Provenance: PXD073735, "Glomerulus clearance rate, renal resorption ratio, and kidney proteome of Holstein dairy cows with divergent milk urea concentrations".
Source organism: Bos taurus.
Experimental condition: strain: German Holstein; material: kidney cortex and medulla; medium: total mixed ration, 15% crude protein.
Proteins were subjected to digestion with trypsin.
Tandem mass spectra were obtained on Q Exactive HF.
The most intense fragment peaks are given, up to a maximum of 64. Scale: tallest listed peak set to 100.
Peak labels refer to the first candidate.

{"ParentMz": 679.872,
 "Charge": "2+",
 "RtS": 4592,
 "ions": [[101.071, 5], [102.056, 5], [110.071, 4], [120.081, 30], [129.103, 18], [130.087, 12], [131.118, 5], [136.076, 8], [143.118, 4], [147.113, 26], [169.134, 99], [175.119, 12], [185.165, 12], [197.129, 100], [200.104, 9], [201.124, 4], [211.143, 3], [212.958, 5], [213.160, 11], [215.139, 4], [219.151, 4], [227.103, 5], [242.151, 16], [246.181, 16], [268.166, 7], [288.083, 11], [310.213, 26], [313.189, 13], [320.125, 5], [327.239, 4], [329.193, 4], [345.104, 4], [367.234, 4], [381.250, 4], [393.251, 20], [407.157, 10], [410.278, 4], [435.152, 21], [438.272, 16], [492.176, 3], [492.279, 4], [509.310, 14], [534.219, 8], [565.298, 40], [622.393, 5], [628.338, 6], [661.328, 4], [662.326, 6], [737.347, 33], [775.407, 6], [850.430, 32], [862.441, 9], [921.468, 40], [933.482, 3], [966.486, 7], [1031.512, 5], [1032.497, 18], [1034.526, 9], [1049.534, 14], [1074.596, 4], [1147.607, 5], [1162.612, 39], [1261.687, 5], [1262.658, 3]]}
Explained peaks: 197.129 = b2; 169.134 = a2; 921.468 = y9; 565.298 = y5; 1162.612 = y11; 737.347 = y7; 850.430 = y8; 120.081 = imm. F; 147.113 = y1; 310.213 = b3; 435.152 = DGDF internal; 393.251 = y3; 1032.497 = y10-NH3; 129.103 = y1-H2O; 242.151 = LQ internal; 438.272 = b4; 246.181 = y2; 509.310 = b5; 1049.534 = y10; 313.189 = LQA internal; 130.087 = y1-NH3; 185.165 = VL-CO internal; 213.160 = VL internal; 288.083 = DGD internal; 200.104 = QA internal; 966.486 = b10; 622.393 = b6; 101.071 = imm. Q; 1261.687 = y12; 320.125 = GDF internal; 1031.512 = y10-H2O; 345.104 = GDGD internal; 492.279 = b5-NH3; 410.278 = a4
Interpretation: PVLQALGDGDFVK (confidence 0.99)
Modifications: none; Monoisotopic mass: 1357.7242 Da; Intensity explained: 82%; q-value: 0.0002; From protein: Phosphoenolpyruvate carboxykinase [GTP], mitochondrial (PCK2, F1MDS3); Protein positions: 197-209; Observed mass: 1357.729 Da; Specificity: one end was not made by the enzyme; Order not fixed by the main ion series: G7-D8, G9-D10